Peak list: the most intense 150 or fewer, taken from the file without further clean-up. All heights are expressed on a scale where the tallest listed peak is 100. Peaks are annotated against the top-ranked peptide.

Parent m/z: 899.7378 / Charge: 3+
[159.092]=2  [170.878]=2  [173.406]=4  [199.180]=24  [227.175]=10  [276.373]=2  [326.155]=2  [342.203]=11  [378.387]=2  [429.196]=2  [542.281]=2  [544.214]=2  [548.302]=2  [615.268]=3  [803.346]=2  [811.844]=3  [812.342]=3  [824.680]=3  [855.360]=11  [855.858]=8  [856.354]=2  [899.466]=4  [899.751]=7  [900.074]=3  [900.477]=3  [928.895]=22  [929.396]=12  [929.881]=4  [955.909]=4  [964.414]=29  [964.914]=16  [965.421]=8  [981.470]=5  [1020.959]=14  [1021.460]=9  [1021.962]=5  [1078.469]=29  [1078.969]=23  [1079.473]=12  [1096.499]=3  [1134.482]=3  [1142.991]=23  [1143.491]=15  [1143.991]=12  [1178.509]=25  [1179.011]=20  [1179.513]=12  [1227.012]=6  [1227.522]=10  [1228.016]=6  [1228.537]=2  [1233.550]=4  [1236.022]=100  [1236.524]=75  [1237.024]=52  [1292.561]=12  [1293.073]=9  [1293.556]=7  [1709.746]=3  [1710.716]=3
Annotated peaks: 981.470 is y8, 1096.499 is y9 +D, 1233.550 is y10 +H, 811.844 is y13^2 +EME, 855.360 is y14^2 +S, 928.895 is y15^2 +F, 964.414 is y16^2 +A, 1020.959 is y17^2 +L, 1078.469 is y18^2 +D, 1142.991 is y19^2 +E, 1178.509 is y20^2 +A, 1236.022 is y21^2 +D, 1292.561 is y22^2 +L, 227.175 is b2 +LL, 342.203 is b3 +D, 542.281 is b5 +AE, 955.909 is y16-NH3^2, 1134.482 is y19-NH3^2, 1227.012 is y21-H2O^2, 199.180 is a2, 429.196 is LDAE internal, 812.342 is y13^2 M+1, 855.858 is y14^2 M+1, 856.354 is y14^2 M+2, 929.396 is y15^2 M+1, 964.914 is y16^2 M+1, 965.421 is y16^2 M+2, 1021.460 is y17^2 M+1, 1021.962 is y17^2 M+2, 1078.969 is y18^2 M+1, 1079.473 is y18^2 M+2, 1143.491 is y19^2 M+1, 1143.991 is y19^2 M+2, 1179.011 is y20^2 M+1, 1179.513 is y20^2 M+2, 1227.522 is y21-H2O^2 M+1, 1228.016 is y21-H2O^2 M+2, 1236.524 is y21^2 M+1, 1237.024 is y21^2 M+2, 1293.073 is y22^2 M+1
Proposed sequence: LLDAEDLAFSEMEHDFEEGDRTK (prob. 99%)
Monoisotopic mass: 2696.1912 Da | Precursor error: +0.1 ppm | Explained intensity: 92% | Bonds covered: 13 of 22 | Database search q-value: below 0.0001 | Protein: Uncharacterized protein (FEAC_18820, A0A0D8FSZ4) | Species: Ferrimicrobium acidiphilum | Neutral mass: 2696.192 Da

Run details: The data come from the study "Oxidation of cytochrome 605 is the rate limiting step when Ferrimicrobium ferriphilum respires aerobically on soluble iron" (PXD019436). The sample material stems from Ferrimicrobium acidiphilum DSM 19497. The sample: strain: DSM 19497; material: cells. enzyme=trypsin. How were the spectra acquired? On Orbitrap Fusion, using HCD.